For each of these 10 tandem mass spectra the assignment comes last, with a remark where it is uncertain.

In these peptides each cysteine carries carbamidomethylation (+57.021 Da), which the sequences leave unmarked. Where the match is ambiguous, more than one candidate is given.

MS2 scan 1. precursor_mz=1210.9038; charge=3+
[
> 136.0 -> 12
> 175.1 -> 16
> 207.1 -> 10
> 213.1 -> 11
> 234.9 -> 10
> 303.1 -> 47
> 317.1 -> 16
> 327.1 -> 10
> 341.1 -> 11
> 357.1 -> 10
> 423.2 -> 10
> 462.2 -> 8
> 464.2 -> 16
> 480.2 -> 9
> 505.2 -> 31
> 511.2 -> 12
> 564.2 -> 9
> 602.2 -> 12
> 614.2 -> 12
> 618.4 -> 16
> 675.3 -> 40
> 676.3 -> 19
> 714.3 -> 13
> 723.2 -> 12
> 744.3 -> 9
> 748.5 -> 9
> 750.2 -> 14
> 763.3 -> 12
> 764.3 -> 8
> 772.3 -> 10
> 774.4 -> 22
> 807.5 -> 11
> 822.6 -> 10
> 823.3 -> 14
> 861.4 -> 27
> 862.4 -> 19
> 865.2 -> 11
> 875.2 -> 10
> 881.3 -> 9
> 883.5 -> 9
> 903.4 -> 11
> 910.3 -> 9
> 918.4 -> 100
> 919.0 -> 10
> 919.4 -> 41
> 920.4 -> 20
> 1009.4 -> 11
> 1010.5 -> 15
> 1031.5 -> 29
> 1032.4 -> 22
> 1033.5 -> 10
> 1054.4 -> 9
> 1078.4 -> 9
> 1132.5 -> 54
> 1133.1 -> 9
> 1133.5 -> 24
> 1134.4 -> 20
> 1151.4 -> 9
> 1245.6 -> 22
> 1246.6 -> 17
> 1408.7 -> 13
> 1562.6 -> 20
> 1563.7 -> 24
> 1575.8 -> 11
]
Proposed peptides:
#1 AYLGKDDM(ox)VSNGYTNIFSN(deam)DYLTLGSVGISDQR (confidence 20%)
#2 AYLGKDDM(ox)VSN(deam)GYTNIFSNDYLTLGSVGISDQR (confidence 15%)
Same sequence; the site is what is uncertain.
Identified fragments, taking the likeliest candidate: immonium Y (136.0), y1 (175.1), a2 (207.1), b2 (234.9), y2 (303.1), y4 (505.2), y5 (618.4), y6 (675.3), y6 13C (676.3), b7 (763.3), y7 (774.4), b15++ (823.3), y8 (861.4), b8 (910.3), y9 (918.4), b9 (1009.4), y10 (1031.5), y10 13C (1032.4), b19++ (1054.4), b10-H2O (1078.4), y11 (1132.5), y31+++ (1133.1), y12 (1245.6), y12 13C (1246.6), y13 (1408.7), b29++ (1563.7)

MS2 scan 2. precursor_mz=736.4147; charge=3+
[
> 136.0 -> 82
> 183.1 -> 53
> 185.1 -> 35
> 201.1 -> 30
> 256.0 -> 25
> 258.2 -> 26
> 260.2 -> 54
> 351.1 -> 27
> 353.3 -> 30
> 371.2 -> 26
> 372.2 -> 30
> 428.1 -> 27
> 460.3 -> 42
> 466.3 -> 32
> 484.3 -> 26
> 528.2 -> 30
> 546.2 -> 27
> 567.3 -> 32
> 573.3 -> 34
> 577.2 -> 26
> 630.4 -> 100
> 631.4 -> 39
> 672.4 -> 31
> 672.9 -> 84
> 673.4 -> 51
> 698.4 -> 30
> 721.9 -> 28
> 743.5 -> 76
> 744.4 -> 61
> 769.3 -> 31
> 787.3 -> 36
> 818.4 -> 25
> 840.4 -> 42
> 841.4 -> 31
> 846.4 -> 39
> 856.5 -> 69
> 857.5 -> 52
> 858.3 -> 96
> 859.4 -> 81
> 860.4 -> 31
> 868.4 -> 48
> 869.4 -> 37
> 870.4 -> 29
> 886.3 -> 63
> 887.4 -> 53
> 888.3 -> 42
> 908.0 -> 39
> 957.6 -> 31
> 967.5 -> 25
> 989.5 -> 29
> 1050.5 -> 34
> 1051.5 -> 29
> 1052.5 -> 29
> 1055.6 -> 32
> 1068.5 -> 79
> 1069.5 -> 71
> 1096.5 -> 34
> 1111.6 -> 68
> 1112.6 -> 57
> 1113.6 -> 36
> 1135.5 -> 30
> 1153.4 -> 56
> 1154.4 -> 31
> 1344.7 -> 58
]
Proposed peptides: unidentified

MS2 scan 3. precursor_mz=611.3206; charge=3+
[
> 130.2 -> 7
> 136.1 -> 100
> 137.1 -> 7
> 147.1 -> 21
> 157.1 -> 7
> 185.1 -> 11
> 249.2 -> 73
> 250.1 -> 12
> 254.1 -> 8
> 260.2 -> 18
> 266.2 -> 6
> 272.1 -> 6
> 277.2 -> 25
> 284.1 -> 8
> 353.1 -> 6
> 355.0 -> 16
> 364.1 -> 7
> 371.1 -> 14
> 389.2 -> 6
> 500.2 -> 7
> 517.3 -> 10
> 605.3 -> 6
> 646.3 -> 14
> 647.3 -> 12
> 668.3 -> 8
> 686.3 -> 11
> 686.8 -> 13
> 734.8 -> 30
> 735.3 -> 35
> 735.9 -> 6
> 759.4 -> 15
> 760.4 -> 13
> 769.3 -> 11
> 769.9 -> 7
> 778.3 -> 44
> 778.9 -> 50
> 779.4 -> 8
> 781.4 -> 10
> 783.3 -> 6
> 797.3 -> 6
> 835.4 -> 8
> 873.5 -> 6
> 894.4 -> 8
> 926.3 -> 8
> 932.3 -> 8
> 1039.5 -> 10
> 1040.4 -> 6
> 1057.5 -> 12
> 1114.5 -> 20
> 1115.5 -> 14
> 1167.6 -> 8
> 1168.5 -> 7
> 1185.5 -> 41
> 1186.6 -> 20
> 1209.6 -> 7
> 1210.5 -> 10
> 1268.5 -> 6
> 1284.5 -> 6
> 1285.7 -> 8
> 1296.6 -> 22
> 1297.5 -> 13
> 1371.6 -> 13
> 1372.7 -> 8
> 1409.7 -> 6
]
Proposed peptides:
#1 YLSPSVAGYLIEQELK with a sodium ion in place of a proton (+21.982 Da); the site is not settled (confidence 90%)
Identified fragments: immonium Y (136.1), y1 (147.1), a2 (249.2), y2 (260.2), b2 (277.2), b3 (364.1), y3-H2O (371.1), y3 (389.2), y4-NH3 (500.2), y4 (517.3), parent-H2O+++ (605.3), y5 (668.3), y12++ (686.8), y13++ (735.3), y14-H2O++ (769.3), y14++ (778.9), y6 (781.4), y7 (894.4), y8-H2O (1039.5), y8-H2O 13C (1040.4), y8 (1057.5), y9 (1114.5), y9 13C (1115.5), y10-H2O (1167.6), y10 (1185.5), y10 13C (1186.6), y11 (1284.5), y12 (1371.6), y12 13C (1372.7)

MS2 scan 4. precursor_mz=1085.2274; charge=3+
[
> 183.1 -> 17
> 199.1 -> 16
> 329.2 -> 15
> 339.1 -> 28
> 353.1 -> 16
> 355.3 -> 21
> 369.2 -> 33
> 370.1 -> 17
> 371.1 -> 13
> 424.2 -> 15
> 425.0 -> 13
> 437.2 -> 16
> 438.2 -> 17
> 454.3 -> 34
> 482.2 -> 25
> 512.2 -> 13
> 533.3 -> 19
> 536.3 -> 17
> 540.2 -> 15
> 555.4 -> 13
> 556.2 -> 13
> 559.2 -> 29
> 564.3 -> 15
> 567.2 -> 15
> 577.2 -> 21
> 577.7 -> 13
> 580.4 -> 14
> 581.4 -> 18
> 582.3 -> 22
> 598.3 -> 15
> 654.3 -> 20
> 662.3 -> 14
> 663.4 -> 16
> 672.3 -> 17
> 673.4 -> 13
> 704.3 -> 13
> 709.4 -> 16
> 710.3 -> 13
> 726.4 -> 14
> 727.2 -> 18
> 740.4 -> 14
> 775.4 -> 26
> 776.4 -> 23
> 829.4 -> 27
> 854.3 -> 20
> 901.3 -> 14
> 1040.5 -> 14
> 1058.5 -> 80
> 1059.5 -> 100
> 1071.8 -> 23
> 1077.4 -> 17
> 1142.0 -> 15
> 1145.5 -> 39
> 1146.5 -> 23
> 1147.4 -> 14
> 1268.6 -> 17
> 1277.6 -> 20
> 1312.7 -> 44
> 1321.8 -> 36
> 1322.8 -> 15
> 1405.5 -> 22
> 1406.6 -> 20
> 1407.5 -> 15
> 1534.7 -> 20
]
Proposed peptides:
#1 VVIGLVGDTADLDPLQLQEMSPWIEQVMR via the M+1 peak (confidence 90%)
Identified fragments: b2 (199.1), b4 (369.2), a5 (454.3), b5 (482.2), y4 (533.3), b6 (581.4), y5 (662.3), b15++ (740.4), y6 (775.4), b9 (854.3), b11 (1040.5), y8 (1058.5), y9 (1145.5), b13 (1268.6), y11 (1405.5), y11 13C (1406.6)

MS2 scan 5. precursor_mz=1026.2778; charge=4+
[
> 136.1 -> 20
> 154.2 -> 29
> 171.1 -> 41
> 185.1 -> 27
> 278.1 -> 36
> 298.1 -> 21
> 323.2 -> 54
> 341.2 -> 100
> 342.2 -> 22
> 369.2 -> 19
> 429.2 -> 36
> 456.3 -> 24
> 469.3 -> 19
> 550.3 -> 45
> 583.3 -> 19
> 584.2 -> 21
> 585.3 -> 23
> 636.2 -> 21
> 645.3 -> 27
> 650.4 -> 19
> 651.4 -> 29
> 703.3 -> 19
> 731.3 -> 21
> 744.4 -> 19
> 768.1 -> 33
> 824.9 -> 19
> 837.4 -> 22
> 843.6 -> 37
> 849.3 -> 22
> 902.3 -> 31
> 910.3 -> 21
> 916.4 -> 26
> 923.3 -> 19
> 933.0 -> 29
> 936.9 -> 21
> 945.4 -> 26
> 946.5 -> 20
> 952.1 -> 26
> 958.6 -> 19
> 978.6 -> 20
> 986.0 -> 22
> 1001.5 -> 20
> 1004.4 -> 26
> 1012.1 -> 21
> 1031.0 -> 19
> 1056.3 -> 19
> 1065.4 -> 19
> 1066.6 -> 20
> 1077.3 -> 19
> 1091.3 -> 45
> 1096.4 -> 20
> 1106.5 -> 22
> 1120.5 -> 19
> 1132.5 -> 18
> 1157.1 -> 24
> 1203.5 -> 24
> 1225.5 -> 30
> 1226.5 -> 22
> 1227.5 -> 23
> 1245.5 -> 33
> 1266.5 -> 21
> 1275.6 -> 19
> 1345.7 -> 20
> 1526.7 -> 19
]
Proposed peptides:
#1 AIAQLKPDVEVHFISAVTENMVSGHAIHPGDFLTASNGK via the M+1 peak (confidence 30%)
Identified fragments: b2 (185.1), a5 or b9++ (469.3), b12++ (651.4), y8 or b8 (837.4), b10 (1065.4), y21++ (1091.3), y11 (1106.5)

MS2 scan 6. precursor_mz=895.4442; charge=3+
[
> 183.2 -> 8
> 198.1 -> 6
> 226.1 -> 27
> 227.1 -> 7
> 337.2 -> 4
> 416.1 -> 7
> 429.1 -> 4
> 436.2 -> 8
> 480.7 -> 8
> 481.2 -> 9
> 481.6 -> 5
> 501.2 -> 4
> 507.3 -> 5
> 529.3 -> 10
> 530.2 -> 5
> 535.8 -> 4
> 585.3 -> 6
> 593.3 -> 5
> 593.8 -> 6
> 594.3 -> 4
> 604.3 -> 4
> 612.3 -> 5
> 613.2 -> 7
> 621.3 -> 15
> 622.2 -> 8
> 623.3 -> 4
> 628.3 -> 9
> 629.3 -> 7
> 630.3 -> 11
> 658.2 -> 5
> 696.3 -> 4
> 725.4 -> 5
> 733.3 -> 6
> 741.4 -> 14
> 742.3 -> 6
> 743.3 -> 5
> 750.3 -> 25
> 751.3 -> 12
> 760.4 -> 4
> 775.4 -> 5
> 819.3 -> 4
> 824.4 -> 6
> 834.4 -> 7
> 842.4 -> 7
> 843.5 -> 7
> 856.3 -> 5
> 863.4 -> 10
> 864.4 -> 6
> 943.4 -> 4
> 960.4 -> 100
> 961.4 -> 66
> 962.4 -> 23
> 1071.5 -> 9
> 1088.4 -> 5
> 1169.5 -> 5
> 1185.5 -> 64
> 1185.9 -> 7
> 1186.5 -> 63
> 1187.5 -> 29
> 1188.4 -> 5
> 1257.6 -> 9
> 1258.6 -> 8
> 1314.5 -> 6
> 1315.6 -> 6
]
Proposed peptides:
#1 AKDTIVLTN(deam)GENIEPQPIENACTR (confidence 80%)
#2 AKDTIVLTNGEN(deam)IEPQPIENACTR (confidence 10%)
Same sequence; the site is what is uncertain.
Identified fragments, taking the likeliest candidate: b2-NH3 (183.2), b4 (416.1), y3 (436.2), y8++ (481.2), a5 (501.2), y4 (507.3), b5 (529.3), y10++ (593.3), y5-NH3 (604.3), y5 (621.3), y5 13C (622.2), b6 (628.3), y6-NH3 (733.3), b7 (741.4), b7 13C (742.3), y6 (750.3), y6 13C (751.3), b8-H2O (824.4), b8 (842.4), y7 (863.4), y8-NH3 (943.4), y8 (960.4), y8 13C (961.4), y9-NH3 (1071.5), y9 (1088.4), y10 or y21++ (1185.5), b12 (1257.6), b12 13C (1258.6), y11 (1314.5), y11 13C (1315.6)

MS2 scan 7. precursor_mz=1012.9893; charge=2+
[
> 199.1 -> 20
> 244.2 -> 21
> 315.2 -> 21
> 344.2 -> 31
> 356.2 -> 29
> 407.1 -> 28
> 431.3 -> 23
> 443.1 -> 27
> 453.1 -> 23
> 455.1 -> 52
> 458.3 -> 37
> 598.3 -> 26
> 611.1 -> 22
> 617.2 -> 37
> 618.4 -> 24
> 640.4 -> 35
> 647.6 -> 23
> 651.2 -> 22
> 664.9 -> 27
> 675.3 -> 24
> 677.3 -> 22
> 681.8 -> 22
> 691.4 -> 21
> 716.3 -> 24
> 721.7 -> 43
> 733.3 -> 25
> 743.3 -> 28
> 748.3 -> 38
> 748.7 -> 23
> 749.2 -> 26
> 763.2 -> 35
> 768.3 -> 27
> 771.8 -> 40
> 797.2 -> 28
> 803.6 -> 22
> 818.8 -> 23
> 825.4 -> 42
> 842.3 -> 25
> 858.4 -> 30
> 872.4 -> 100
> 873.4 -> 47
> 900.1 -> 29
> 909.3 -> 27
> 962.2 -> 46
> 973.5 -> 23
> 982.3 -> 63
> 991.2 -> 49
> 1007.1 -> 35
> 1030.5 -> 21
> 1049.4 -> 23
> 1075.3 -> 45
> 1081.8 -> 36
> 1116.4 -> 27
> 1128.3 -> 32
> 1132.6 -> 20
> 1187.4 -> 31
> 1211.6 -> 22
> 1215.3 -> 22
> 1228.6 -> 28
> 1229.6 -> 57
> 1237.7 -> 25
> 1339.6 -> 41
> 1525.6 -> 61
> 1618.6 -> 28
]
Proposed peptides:
#1 DALAEPEAPGSNNWN(deam)VALR (confidence 15%)
#2 DALAEPEAPGSN(deam)NWNVALR (confidence 10%)
Same sequence; the site is what is uncertain.
Identified fragments, taking the likeliest candidate: y4 (458.3), y14++ (763.2), b8 (797.2), y11-NH3 (1211.6), y11 (1228.6), y14 (1525.6)

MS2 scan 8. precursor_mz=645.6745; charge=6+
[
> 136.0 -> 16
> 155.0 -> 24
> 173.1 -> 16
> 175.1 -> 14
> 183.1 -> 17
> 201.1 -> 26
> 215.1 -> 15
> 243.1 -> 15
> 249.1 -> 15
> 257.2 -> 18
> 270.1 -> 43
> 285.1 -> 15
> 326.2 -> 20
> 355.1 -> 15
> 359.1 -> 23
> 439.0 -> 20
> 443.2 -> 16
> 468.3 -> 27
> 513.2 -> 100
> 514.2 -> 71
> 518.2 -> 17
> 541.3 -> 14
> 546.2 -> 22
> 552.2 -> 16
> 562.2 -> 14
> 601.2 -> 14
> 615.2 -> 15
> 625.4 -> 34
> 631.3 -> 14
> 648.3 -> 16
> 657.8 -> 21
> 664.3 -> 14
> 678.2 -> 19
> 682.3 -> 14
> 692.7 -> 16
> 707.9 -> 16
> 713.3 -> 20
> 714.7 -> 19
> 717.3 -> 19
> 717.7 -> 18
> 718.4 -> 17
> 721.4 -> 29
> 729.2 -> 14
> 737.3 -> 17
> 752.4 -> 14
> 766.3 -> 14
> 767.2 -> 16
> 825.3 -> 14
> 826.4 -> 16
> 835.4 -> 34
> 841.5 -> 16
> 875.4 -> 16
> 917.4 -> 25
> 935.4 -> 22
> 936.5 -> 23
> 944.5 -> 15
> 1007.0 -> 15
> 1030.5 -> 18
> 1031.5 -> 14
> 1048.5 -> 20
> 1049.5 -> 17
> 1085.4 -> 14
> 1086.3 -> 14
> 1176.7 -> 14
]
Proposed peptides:
#1 LKDYQPGDILEVTVFHQDELITHQITLAHPGPSR via the M+1 peak (confidence 90%)
Identified fragments: immonium Y (136.0), y1 (175.1), y5++ (257.2), y3 (359.1), y9++ (468.3), y5 (513.2), b5-NH3 (631.3), b5 (648.3), y13++ (707.9), a6 or y19+++ (717.3), y7 (721.4), b8 (917.4), y9 (935.4), y18++ (1007.0), b9 (1030.5), b9 13C (1031.5), y10 (1048.5), y11 (1176.7)

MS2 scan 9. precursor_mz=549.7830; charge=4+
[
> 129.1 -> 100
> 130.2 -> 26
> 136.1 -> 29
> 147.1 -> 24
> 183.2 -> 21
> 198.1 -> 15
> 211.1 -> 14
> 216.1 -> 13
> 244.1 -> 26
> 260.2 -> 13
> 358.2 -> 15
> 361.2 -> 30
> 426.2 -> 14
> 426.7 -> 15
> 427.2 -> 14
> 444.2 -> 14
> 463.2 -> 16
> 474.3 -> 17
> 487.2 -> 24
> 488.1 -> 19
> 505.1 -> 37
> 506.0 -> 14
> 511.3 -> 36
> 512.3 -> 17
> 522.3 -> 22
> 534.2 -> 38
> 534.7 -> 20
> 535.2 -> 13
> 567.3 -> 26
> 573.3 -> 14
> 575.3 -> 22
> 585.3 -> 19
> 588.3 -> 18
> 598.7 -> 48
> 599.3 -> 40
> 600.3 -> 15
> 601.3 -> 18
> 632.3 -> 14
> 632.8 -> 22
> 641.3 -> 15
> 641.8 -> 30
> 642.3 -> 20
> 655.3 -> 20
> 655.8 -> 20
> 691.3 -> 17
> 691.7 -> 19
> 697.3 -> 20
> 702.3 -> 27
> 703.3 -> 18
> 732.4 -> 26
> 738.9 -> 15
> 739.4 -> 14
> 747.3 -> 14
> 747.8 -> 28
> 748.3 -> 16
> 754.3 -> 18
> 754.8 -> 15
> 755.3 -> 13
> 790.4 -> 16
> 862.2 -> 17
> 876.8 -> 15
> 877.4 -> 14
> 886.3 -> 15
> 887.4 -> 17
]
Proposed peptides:
#1 SKPIFELVDELPSDNITIK, carrying a calcium ion in place of two protons (+37.947 Da) at an undetermined site (confidence 90%)
Identified fragments: y1-H2O (129.1), y1 (147.1), b2-H2O (198.1), b2 (216.1), y2 (260.2), y3 (361.2), b4 (426.2), y4 (474.3), b9++ (534.2), b5 (573.3), y5 (588.3), b10++ (598.7), y11++ (641.8), b11++ (655.3), y12++ (691.3), b6 (702.3), b13++ (747.3), y7 (790.4), b15++ (862.2), y8 (887.4)

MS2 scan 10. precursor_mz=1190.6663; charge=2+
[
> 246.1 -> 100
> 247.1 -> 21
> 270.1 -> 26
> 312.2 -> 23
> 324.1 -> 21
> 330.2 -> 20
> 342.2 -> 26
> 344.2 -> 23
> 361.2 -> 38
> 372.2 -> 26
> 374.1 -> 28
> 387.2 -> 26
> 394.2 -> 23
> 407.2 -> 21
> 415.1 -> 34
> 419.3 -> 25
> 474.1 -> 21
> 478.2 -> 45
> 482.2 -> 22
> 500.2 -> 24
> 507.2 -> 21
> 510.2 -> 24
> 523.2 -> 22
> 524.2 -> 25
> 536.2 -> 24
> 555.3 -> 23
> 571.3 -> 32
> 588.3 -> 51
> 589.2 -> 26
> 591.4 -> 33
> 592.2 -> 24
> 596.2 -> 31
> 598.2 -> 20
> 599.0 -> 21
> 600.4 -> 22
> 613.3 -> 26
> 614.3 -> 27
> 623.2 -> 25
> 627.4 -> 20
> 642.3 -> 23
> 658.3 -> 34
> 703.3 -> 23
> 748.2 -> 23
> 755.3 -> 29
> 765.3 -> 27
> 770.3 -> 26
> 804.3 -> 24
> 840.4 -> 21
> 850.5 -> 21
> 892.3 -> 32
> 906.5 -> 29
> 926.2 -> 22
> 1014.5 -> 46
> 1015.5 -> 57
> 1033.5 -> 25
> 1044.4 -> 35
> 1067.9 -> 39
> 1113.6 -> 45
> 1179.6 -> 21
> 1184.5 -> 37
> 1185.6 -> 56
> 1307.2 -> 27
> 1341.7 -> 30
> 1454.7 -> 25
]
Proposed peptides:
#1 WTVINALELGVAVPTITAAVN(deam)AR (confidence 90%)
Identified fragments: y2 (246.1), b2-H2O (270.1), y3-NH3 (344.2), y3 (361.2), b3 (387.2), b4-H2O (482.2), b4 (500.2), b5-H2O (596.2), b5 (614.3), y13++ (642.3), y7 (703.3), y10 (1014.5), y11 (1113.6), b11-NH3 (1179.6), y12 (1184.5)

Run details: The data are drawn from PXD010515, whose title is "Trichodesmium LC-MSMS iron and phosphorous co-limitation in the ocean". Sample: Trichodesmium erythraeum IMS101. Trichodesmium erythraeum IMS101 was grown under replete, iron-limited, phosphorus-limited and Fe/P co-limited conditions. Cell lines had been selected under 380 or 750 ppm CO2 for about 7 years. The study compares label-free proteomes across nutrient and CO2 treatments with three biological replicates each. Cleavage enzyme: trypsin. Note that the instrument was Orbitrap Fusion. Fragment m/z values are accurate only to about 0.5.